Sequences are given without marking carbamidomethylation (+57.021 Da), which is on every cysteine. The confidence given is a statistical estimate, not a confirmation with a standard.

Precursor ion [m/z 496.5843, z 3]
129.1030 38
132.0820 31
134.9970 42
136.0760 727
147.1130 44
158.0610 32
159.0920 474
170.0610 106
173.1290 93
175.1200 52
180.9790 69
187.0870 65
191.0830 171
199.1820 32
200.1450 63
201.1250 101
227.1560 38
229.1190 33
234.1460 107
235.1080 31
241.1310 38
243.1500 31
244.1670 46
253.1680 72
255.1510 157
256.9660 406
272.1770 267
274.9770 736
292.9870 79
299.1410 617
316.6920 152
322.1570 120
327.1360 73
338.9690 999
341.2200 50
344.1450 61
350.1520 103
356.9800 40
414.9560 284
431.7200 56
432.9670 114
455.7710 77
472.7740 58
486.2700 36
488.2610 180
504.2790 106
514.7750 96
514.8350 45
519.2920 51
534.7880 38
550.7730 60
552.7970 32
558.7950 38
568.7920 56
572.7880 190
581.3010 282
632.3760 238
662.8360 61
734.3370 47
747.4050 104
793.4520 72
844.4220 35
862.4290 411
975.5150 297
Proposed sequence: YYWLDDIRESK - firm, 99%
Precursor mass error: +14.7 ppm
Cleavages seen: 9 of 10
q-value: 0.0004
Organism: Mytilus galloprovincialis
Residues the ladder does not order: R8-E9
Ion assignments: 129.1030 [y1-H2O], 136.0760 [Imm-Y], 147.1130 [y1], 159.0920 [Imm-W], 201.1250 [int LD-CO], 229.1190 [int LD], 234.1460 [y2], 299.1410 [a2], 316.6920 [y5²⁺], 322.1570 [int YW-CO], 327.1360 [b2], 344.1450 [int LDD], 350.1520 [int YW], 431.7200 [y7²⁺], 486.2700 [int IRES], 488.2610 [y8²⁺], 519.2920 [y4], 572.7880 [y9-NH3²⁺], 581.3010 [y9²⁺], 632.3760 [y5], 662.8360 [y10²⁺], 747.4050 [y6], 844.4220 [y7-H2O], 862.4290 [y7], 975.5150 [y8]

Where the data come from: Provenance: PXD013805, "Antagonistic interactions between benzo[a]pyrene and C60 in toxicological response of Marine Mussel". organism=Mytilus galloprovincialis. Sample conditions: material: digestive gland. The peptides result from digestion with trypsin. Measurements were performed with LTQ Orbitrap Velos as the instrument.